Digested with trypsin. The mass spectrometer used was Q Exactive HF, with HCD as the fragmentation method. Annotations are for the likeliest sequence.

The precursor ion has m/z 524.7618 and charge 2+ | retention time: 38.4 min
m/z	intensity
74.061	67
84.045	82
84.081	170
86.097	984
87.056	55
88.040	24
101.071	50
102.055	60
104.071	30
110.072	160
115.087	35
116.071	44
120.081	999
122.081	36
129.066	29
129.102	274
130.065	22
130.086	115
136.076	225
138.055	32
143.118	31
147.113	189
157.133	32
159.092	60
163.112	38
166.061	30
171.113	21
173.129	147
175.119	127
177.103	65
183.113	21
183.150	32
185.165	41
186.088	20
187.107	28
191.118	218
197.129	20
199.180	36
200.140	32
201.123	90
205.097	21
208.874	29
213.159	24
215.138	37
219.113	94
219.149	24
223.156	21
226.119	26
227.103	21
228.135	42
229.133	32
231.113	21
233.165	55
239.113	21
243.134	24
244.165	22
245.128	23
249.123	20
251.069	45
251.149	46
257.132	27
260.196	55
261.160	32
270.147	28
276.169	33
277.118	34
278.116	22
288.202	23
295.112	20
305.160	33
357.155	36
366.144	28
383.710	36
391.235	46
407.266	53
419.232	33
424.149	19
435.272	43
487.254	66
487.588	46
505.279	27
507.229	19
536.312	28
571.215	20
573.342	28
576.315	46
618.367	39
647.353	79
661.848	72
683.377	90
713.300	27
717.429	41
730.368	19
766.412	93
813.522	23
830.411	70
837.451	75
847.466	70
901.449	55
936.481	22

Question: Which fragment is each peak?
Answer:
| m/z | ion |
|---|---|
| 147.11 | y1 +K |
| 260.20 | y2 +L |
| 407.27 | y3 +F |
| 536.31 | y4 +E |
| 683.38 | y5 +F |
| 830.41 | y6 +M[Oxidation] |
| 901.45 | y7 +A |
| 219.11 | b2 +FA |
| 366.14 | b3 +M[Oxidation] |
| 129.10 | y1-H2O |
| 130.09 | y1-NH3 |
| 766.41 | y6-CH4SO |
| 837.45 | y7-CH4SO |
| 191.12 | a2 |
| 233.17 | int(FL-CO) |
| 249.12 | int(FE-CO) |
| 261.16 | int(FL) |
| 277.12 | int(FE) |
| 295.11 | int(M[Oxidation]F) |
| 84.05 | imm(E-H2O) |
| 84.08 | imm(K-NH3) |
| 86.10 | imm(L/I) |
| 102.06 | imm(E) |
| 120.08 | imm(F) |

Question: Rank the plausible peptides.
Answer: FAM[Oxidation]FEFLK (99%)

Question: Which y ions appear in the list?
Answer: y1, y2, y3, y4, y5, y6 and y7.

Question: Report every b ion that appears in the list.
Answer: b2 and b3.

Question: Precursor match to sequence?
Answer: The calculated m/z is 524.7622, so the error is -0.9 ppm.